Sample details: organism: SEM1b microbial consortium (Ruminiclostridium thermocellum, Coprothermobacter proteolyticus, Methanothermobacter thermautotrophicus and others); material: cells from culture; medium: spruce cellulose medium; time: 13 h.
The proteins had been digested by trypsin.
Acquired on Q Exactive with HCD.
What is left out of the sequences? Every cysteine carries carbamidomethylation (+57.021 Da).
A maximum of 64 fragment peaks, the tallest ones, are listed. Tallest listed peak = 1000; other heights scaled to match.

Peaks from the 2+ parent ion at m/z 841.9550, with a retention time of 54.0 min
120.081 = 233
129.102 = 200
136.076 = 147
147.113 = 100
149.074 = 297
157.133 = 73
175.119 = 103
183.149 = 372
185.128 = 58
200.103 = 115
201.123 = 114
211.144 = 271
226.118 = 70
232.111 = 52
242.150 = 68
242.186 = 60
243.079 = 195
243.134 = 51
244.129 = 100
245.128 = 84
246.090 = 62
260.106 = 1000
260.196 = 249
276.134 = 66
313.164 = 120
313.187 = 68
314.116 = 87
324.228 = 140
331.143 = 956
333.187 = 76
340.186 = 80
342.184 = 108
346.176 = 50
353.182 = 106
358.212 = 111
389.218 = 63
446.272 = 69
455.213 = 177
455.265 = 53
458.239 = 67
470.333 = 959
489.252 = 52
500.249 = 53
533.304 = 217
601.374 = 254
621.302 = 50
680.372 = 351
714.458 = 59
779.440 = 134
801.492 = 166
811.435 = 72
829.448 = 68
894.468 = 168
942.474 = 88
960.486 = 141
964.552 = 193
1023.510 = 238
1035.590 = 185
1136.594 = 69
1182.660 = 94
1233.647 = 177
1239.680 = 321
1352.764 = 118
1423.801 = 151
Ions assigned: 147.113 y1+ +K, 260.196 y2+ +L, 470.333 y4+ +PI, 601.374 y5+ +M, 714.458 y6+ +I, 801.492 y7+ +S, 964.552 y8+ +Y, 1035.590 y9+ +A, 1182.660 y10+ +F, 1239.680 y11+ +G, 1352.764 y12+ +L, 1423.801 y13+ +A, 260.106 b2+ +MQ, 331.143 b3+ +A, 129.102 y1-H2O+, 242.186 y2-H2O+, 243.079 b2-NH3+, 314.116 b3-NH3+, 232.111 a2+, 157.133 int. AL-CO, 183.149 int. PI-CO, 185.128 int. AL, 200.103 int. QA, 201.123 int. SI, 211.144 int. PI, 242.150 int. ALG, 276.134 int. GFA, 313.187 int. QAL, 324.228 int. PIL, 342.184 int. IMP, 389.218 int. ALGF, 455.265 int. IMPI, 120.081 immonium F, 136.076 immonium Y
Match: MQALGFAYSIMPILK - firm
Formula: C79H127N17O19S2
Error: +1.1 ppm
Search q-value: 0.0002
Protein match: PTS system fructose/mannose-specific IIC component (COPRO5265_1497, B5Y675)
Protein positions: 302-316
Residues the ladder does not order: M1-Q2, P12-I13